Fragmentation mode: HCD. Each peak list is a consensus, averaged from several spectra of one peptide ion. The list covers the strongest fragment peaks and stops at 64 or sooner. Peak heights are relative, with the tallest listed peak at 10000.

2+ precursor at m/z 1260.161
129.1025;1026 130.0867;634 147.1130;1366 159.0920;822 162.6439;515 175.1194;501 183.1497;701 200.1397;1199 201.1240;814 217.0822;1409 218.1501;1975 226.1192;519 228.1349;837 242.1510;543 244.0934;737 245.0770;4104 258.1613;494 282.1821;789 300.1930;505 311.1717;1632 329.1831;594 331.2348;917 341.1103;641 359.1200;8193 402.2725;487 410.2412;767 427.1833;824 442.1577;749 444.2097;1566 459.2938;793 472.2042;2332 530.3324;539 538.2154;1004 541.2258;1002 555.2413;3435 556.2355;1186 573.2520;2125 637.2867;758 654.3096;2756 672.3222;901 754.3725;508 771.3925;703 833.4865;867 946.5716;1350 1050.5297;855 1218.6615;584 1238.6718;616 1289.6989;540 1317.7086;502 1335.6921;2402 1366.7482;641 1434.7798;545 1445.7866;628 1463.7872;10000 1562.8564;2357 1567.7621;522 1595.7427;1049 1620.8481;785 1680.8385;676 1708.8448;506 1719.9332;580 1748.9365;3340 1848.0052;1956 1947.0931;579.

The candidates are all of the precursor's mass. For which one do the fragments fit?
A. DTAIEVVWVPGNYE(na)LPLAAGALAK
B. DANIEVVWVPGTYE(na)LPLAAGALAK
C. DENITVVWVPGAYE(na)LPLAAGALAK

(C)
Matched ions (b and y): 10 for A, 9 for B and 19 for C.

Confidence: confident, 99%
Fragment assignments: 147.1130 is y1 | 218.1501 is y2 | 331.2348 is y3 | 402.2725 is y4 | 459.2938 is y5 | 530.3324 is y6 | 1238.6718 is y12 | 1366.7482 is y14 | 1463.7872 is y15 | 1562.8564 is y16 | 1748.9365 is y17 | 1848.0052 is y18 | 245.0770 is b2 | 359.1200 is b3 | 472.2042 is b4 | 573.2520 is b5 | 672.3222 is b6 | 771.3925 is b7 | 1595.7427 is b14 | 129.1025 is y1-H2O | 130.0867 is y1-NH3 | 200.1397 is y2-H2O | 201.1240 is y2-NH3 | 1445.7866 is y15-H2O | 341.1103 is b3-H2O | 555.2413 is b5-H2O | 654.3096 is b6-H2O | 217.0822 is a2 | 444.2097 is a4 | 1567.7621 is a14 | 226.1192 is PGA internal | 228.1349 is NI internal | 242.1510 is GAL internal | 244.0934 is EN internal | 282.1821 is PLA internal | 300.1930 is TVV internal | 311.1717 is NIT-H2O internal | 329.1831 is NIT internal | 410.2412 is PLAAG internal | 159.0920 is imm. W | 556.2355 is b5-H2O M+1